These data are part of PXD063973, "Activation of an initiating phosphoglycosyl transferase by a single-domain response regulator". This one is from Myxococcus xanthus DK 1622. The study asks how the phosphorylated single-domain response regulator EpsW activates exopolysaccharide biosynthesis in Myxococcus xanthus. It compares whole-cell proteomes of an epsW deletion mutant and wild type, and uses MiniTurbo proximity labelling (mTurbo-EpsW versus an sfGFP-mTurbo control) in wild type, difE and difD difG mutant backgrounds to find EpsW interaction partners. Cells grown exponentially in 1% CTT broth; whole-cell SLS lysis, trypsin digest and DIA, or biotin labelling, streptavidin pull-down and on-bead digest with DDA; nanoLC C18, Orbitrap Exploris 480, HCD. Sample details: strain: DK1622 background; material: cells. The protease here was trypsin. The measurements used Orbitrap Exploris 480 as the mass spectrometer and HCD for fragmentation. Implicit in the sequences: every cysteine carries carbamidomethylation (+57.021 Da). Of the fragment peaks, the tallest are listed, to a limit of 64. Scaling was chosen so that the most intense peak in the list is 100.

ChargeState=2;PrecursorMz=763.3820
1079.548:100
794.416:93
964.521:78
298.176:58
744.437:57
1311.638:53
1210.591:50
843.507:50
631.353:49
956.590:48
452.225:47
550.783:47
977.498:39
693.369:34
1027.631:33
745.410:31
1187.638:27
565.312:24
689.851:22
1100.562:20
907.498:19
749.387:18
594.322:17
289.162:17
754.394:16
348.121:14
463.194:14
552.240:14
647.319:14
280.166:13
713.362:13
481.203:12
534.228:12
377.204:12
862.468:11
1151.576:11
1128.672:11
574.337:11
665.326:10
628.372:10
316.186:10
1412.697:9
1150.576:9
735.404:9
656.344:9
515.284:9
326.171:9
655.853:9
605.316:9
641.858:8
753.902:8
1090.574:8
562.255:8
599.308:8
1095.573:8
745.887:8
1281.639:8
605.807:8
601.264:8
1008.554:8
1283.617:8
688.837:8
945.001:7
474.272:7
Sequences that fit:
1. LTTMDGLTQIYNR: 0.90
Modified residues: none; Theoretical neutral mass: 1524.7606 Da; Cleavages seen: 11 of 12; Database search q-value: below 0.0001; Protein: diguanylate cyclase (MXAN_4029, Q1D565); Position in protein: 130-142; Protein's organism: Myxococcus xanthus
Interpreted peaks: 289.162 [y2]; 298.176 [b3-H2O]; 316.186 [b3]; 348.121 [int. TMD]; 452.225 [y3]; 562.255 [b5]; 565.312 [y4]; 601.264 [b6-H2O]; 647.319 [y11-H2O++]; 693.369 [y5]; 794.416 [y6]; 907.498 [y7]; 964.521 [y8]; 1079.548 [y9]; 1210.591 [y10]; 1311.638 [y11]; 1412.697 [y12]
Probably co-isolated: EGPNTALVLGTANIR/2 at m/z 763.42, with 631.353 [y6]; 744.437 [y7]; 843.507 [y8]; 956.590 [y9]; 1027.631 [y10]; 1128.672 [y11]